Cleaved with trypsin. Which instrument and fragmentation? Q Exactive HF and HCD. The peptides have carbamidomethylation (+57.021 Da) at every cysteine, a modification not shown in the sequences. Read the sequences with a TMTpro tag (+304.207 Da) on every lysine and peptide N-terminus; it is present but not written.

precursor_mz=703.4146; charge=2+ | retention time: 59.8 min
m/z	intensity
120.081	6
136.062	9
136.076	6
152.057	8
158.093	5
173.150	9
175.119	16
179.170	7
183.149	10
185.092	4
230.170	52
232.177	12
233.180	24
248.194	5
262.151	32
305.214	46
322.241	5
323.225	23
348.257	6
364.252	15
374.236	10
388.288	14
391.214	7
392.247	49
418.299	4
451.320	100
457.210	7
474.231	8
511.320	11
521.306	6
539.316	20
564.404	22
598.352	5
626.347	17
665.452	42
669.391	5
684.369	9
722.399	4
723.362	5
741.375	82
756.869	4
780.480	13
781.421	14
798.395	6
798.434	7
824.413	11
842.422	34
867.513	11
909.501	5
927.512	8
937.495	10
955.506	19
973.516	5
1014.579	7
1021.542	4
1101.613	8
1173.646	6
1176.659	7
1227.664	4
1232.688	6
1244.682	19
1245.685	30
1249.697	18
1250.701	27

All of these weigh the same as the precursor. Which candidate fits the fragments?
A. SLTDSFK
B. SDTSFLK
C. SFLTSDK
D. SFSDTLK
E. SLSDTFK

Option D, SFSDTLK. Matched ions (b and y): 4 for A, 6 for B, 6 for C, 12 for D and 4 for E.

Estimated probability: 99%
Matched peaks: imm F = 120.081; cleaved tag = 305.214; a1 = 364.252; b1 = 392.247; y1 = 451.320; a2 = 511.320; b2-H2O = 521.306; b2 = 539.316; y2 = 564.404; a3 = 598.352; b3 = 626.347; y3 = 665.452; b4-H2O = 723.362; b4 = 741.375; y4 = 780.480; b5-H2O = 824.413; b5 = 842.422; y5 = 867.513; a6 = 927.512; b6-H2O = 937.495; b6 = 955.506; y6 = 1014.579